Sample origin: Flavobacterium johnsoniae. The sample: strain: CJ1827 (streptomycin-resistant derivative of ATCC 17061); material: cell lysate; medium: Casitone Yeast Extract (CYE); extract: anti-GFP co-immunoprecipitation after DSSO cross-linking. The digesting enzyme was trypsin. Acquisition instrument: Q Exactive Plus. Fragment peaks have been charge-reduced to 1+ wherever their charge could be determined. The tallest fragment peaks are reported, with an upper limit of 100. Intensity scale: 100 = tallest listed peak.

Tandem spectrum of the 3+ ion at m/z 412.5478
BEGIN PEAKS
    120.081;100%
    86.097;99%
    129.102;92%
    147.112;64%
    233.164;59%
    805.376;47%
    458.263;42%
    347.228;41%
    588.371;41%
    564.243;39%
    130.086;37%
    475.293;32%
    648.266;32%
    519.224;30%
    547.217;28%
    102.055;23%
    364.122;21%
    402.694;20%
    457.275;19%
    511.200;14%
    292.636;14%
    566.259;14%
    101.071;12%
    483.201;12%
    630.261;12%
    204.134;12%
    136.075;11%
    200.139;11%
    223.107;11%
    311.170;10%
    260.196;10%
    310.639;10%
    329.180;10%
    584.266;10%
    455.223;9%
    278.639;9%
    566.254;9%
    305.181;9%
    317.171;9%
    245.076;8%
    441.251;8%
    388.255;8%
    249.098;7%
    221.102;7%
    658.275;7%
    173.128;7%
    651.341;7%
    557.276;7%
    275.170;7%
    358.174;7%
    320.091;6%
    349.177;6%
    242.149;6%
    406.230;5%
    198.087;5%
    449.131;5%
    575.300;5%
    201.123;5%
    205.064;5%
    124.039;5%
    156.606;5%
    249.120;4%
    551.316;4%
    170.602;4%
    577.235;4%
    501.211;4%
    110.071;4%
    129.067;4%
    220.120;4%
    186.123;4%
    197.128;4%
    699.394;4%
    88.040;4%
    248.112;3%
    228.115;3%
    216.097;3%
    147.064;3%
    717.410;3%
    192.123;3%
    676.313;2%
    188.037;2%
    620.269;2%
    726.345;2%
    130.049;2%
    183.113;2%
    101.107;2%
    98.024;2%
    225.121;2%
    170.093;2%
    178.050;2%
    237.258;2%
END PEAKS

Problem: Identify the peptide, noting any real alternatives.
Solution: AKGM[Oxidation]DELQSLK
Estimated confidence: 0.99

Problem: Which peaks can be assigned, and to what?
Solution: y1 (147.11), y2 (260.20), y3 (347.23), y5 (588.37), y6 (717.41), b2 (200.14), b5 (519.22), b6 (648.27), y1-H2O (129.10), y1-NH3 (130.09), y4-H2O (457.28), y4-NH3 (458.26), b2-NH3 (183.11), b3-H2O++ (120.08), b5-CH4SO (455.22), b5-H2O (501.21), b6-CH4SO (584.27), a6 (620.27), internal-SL-CO (173.13), internal-KG (186.12), internal-QS-H2O (198.09), internal-SL (201.12), internal-GM[Oxidation] (205.06), internal-QS (216.10), internal-LQ (242.15), internal-DE (245.08), internal-LQS-H2O (311.17), internal-GM[Oxidation]D (320.09), internal-LQS (329.18), internal-GM[Oxidation]DE (449.13), L/I immonium (86.10), D immonium (88.04), Q immonium (101.07), K immonium (101.11), E immonium (102.06)

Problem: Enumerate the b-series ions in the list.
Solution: b2, b5 and b6.

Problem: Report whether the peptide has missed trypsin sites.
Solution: Missed cleavage count: 1; located after K2.

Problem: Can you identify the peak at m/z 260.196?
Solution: Peak at m/z 260.196, assigned y2: the last 2 residues (LK), charge 1+.